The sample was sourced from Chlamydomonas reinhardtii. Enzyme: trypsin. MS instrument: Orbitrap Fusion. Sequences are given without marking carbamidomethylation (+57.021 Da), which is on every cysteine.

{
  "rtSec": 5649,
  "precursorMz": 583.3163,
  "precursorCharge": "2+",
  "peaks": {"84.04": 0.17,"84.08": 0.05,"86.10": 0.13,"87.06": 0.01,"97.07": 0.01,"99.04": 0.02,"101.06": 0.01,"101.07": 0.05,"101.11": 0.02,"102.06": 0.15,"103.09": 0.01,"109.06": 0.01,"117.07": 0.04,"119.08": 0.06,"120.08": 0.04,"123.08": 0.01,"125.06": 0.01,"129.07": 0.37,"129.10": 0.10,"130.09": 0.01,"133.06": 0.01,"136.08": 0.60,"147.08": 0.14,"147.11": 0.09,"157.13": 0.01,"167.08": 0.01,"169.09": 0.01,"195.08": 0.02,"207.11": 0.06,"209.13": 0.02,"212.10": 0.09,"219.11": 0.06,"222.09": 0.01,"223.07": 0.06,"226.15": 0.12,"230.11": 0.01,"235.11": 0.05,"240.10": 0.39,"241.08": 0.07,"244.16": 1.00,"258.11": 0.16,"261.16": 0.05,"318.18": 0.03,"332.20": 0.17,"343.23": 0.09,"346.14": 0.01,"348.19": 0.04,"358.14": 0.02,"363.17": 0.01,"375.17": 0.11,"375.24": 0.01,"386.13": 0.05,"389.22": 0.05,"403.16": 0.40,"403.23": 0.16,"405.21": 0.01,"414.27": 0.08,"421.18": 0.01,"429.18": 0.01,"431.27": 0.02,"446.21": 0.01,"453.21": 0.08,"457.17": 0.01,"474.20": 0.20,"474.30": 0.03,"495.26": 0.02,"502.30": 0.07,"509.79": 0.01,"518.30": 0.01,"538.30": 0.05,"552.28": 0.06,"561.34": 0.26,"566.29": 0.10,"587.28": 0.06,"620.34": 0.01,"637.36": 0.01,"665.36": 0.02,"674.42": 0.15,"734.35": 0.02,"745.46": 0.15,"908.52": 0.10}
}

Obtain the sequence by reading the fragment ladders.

Since the precursor at m/z 583.3163 has charge 2+, its neutral mass is 1164.618 Da.

y-ion ladder, read starting at the C-terminus, from H2O plus a proton (19.018):
y1 147.11: +128.09 = K
y2 244.16: +97.05 = P
y3 343.23: +99.07 = V
y4 414.27: +71.04 = A
y5 561.34: +147.07 = F
y6 674.42: +113.08 = L/I
y7 745.46: +71.04 = A
y8 908.52: +163.06 = Y
Subtracting the last y ion from MH+: 257.11 = tentatively A + W, or E + Q, order unknown

The b series goes from the N-terminus, and its starting value is a proton (1.007):
b2 258.11: +257.10 = tentatively A + W, or C(+57.02) + P, or E + Q, order unknown
b3 421.18: +163.07 = Y

Combined: <257.10>YALFAVPK. These steps give only the mass of each gap. L = Leu or Ile.

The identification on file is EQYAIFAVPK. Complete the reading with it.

257.10 = EQ (calculated 257.101)
Its calculated mass is 1164.618 Da, and the precursor gives 1164.618.

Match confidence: 0.99
Fragment matches:
147.11 y1
244.16 y2
343.23 y3
414.27 y4
561.34 y5
674.42 y6
745.46 y7
908.52 y8
258.11 b2
421.18 b3
129.10 y1-H2O
130.09 y1-NH3
226.15 y2-H2O
240.10 b2-H2O
241.08 b2-NH3
403.16 b3-H2O
474.20 b4-H2O
587.28 b5-H2O
734.35 b6-H2O
102.06 a1
230.11 a2
207.11 int. YA-CO
219.11 int. FA
235.11 int. YA
261.16 int. IF
318.18 int. FAV
332.20 int. AIF
348.19 int. YAI
363.17 int. QYA
403.23 int. AIFA
495.26 int. YAIF
84.04 E-H2O immonium
84.08 K-NH3 immonium
86.10 L/I immonium
101.07 Q immonium
101.11 K immonium
120.08 F immonium
136.08 Y immonium